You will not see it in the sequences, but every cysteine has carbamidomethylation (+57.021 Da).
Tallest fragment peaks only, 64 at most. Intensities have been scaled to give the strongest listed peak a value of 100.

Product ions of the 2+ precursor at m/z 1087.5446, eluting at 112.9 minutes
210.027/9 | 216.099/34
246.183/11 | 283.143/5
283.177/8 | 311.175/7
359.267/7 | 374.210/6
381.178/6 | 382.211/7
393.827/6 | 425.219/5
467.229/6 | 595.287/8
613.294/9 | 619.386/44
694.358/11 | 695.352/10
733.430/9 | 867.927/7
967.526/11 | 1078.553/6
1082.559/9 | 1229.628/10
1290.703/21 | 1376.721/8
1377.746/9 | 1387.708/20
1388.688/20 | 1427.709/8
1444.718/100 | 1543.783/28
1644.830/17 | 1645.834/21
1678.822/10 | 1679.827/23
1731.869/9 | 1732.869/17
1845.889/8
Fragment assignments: 246.183 = y2+, 359.267 = y3+, 619.386 = y5+, 733.430 = y6+, 967.526 = y8+, 1082.559 = y9+, 1229.628 = y10+, 1387.708 = y12+, 694.358 = y12++, 1444.718 = y13+, 1543.783 = y14+, 1644.830 = y15+, 1731.869 = y16+, 216.099 = b3+, 311.175 = b4-H2O+, 425.219 = b5-H2O+, 613.294 = b7-H2O+, 1078.553 = p-H2O++, 374.210 = int PYI, 1645.834 = y15+ M+1, 1732.869 = y16+ M+1
First choice: GGTLNSTVGGTFDSFNPYIVK
Chance of being right: 0.99
Observed mass: 2173.075 Da
Order not fixed by the main ion series: G1-T3, L4-N5, G10-T11, S14-F15, P17-Y18, V20-K21

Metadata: Digest: trypsin. The spectra were recorded on Q Exactive.